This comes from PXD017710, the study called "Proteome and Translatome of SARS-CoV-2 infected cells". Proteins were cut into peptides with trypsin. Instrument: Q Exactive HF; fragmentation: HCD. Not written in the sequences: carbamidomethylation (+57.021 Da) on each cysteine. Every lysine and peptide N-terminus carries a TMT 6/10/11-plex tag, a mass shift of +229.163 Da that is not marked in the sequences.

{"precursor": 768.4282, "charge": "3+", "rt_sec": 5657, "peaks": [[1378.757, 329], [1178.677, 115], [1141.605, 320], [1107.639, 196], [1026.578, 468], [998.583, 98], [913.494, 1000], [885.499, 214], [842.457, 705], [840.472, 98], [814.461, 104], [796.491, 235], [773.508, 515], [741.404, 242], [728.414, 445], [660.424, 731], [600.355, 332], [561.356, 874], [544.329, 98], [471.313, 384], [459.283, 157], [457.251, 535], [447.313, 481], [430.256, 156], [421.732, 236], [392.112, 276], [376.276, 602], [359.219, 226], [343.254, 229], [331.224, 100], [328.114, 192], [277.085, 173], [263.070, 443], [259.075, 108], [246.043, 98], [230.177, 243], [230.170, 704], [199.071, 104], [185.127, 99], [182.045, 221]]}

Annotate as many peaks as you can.
185.127 [AI internal] | 230.170 [cleaved tag] | 259.075 [M(ox)E-H2O internal] | 263.070 [DM(ox) internal] | 277.085 [M(ox)E internal] | 343.254 [b1] | 376.276 [y1] | 392.112 [DM(ox)E internal] | 447.313 [y2] | 471.313 [b2] | 544.329 [y3-NH3] | 561.356 [y3] | 600.355 [b3] | 660.424 [y4] | 728.414 [b4] | 773.508 [y5] | 814.461 [a5] | 842.457 [b5] | 885.499 [a6] | 913.494 [b6] | 998.583 [a7] | 1026.578 [b7] | 1141.605 [b8]

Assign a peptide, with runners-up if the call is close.
  LQEQNAIDM(ox)EIIVNAK - near certain

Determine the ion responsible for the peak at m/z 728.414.
The signal at m/z 728.414 is annotated b4: the first 4 residues (LQEQ), charge 1+.

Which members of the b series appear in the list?
b1, b2, b3, b4, b5, b6, b7 and b8.